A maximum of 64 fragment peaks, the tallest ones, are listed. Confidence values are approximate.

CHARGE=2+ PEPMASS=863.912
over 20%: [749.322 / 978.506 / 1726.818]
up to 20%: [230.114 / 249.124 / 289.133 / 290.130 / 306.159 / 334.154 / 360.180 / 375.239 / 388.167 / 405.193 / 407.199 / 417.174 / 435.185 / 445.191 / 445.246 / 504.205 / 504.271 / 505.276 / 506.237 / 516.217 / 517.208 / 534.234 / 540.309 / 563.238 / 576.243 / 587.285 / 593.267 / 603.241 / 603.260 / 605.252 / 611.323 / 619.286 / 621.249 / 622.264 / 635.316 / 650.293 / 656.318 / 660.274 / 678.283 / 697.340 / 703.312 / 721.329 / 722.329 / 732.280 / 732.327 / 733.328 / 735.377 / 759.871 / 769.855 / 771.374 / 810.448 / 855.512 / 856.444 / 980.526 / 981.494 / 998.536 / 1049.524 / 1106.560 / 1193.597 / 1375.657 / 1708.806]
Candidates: {"WFAESGAPFVMEVTR": "very strong, 99%"}
Mods: none
Molecular formula: C80H115N19O22S
Share of listed intensity explained: 74%
Backbone bonds with an ion: 9 of 14
Source protein: UTP--glucose-1-phosphate uridylyltransferase (Amuc_1741, B2UMK3)
Taxon: Akkermansia muciniphila
Observed mass: 1725.809 Da
Residues the ladder does not order: W1-F2, P8-V10, V13-R15
What each peak is: precursor at 1726.818; y8 at 978.506; b7 at 749.322; a2 at 306.159; b4 at 534.234; b2 at 334.154; y5 at 635.316; b3 at 405.193; b6 at 678.283; y10 at 1106.560; y11 at 1193.597; y13 2+ at 697.340; a4 at 506.237; y13-H2O at 1375.657; a7 at 721.329; b5-H2O at 603.260; a6 at 650.293; y4 at 504.271; int FAES at 435.185; y3 at 375.239; b6-H2O at 660.274; b4-H2O at 516.217

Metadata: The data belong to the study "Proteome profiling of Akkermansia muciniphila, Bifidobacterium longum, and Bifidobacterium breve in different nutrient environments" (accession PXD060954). Sample organism: Akkermansia muciniphila ATCC BAA-835. Sample conditions: strain: ATCC BAA-835; treatment: monoculture; medium: BHI base medium; material: cell pellet; time: 24 h. Digested with trypsin. Mass spectrometer used: timsTOF Pro.